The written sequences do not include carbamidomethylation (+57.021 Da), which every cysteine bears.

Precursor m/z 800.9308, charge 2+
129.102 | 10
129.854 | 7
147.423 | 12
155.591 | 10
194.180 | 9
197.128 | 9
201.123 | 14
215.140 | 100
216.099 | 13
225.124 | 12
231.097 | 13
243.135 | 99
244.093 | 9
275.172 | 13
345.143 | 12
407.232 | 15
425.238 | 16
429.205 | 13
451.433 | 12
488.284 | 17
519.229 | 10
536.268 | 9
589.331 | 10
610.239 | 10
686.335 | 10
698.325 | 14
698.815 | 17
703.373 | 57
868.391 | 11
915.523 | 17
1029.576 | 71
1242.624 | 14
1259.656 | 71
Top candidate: EIVTENIVNTNVQK [99%]
Mods: none; Elemental formula: C68H117N19O25; Calculated monoisotopic mass: 1599.8468 Da; Error: +0.2 ppm; Bonds covered: 8 of 13; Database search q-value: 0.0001; Neutral mass: 1599.847 Da
Interpreted peaks:
ion	m/z
y2	275.172
y4	488.284
y5	589.331
y6	703.373
y8	915.523
y9	1029.576
y11	1259.656
b2	243.135
b6	686.335
y1-H2O	129.102
y11-NH3	1242.624
b2-H2O	225.124
b4-H2O	425.238
a2	215.140
int(VT)	201.123
int(NT)	216.099
int(TE)	231.097
int(EN)	244.093
int(TEN)	345.143

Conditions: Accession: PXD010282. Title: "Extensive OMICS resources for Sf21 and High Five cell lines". Organisms in this study: Spodoptera frugiperda and Trichoplusia ni. Sample details: strain: High Five; material: cells; extract: tryptic peptides, high pH reversed-phase prefractionated; method: MaxQuant Andromeda peak list, HCD FTMS. The protease used was trypsin. The software merged each recognised isotope cluster into one peak at charge 1.